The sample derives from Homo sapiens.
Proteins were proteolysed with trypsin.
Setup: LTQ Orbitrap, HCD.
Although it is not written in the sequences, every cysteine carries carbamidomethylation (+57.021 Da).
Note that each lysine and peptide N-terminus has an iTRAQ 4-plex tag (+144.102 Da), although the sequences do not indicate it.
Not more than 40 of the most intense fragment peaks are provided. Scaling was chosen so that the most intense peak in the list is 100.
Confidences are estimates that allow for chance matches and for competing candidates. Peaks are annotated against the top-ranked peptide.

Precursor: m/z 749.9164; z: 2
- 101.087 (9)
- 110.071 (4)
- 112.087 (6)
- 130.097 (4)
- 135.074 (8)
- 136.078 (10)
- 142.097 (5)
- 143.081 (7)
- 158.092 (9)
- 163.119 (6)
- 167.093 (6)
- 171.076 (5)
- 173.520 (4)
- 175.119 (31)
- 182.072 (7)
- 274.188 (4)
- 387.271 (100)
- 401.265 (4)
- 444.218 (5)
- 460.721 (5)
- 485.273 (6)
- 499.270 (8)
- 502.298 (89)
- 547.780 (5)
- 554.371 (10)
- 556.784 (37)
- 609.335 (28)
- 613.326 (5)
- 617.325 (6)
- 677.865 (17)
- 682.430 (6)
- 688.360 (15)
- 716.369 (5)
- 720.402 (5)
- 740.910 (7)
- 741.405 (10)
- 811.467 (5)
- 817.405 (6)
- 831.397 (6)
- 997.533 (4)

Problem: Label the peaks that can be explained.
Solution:
ion	m/z
y(1)	175.119
y(2)	274.188
y(3)	387.271
y(4)	502.298
y(5)	617.325
y(6)	688.360
y(7)	817.405
y(9)²⁺	609.335
b(2)	554.371
b(3)	682.430
b(4)	811.467
b(6)	997.533
b(6)²⁺	499.270
b(7)²⁺	556.784
b(8)²⁺	613.326
y(1)-NH3	158.092
y(4)-NH3	485.273
b(7)-H2O²⁺	547.780
prec-H2O²⁺	740.910
prec-NH3²⁺	741.405
int(KQ)	401.265
imm. H	110.071
imm. R-NH3	112.087

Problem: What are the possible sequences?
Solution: HKQEADDIVR
ID confidence: 99%

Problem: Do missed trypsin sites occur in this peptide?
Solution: 1 missed: after K2.

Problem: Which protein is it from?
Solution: Laminin subunit gamma-1 (LAMC1, P11047), residues 1190 to 1199.